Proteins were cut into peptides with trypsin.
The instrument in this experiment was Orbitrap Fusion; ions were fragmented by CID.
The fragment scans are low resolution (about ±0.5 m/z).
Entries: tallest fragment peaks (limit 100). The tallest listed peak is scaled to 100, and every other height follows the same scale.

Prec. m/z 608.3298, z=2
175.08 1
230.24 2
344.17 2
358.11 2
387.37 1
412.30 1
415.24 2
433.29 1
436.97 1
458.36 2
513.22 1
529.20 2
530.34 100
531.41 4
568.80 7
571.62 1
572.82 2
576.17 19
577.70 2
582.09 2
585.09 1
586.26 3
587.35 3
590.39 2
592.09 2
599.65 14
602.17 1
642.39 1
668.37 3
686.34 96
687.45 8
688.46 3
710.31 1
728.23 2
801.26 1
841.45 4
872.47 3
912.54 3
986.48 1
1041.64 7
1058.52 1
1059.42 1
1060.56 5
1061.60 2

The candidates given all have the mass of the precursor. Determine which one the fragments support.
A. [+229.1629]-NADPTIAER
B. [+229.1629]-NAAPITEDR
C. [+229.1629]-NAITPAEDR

A, which is [+229.1629]-NADPTIAER.

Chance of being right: 99%
Peak annotations:
| m/z | ion |
|---|---|
| 530.34 | b3 |
| 686.34 | y6 |
| 599.65 | prec-H2O²⁺ |
| 687.45 | y6+i |
| 1041.64 | b8 |
| 531.41 | b3+i |
| 841.45 | b6 |
| 872.47 | y8 |
| 912.54 | b7 |
| 668.37 | y6-H2O |
| 344.17 | b1 |
| 415.24 | b2 |
| 175.08 | y1 |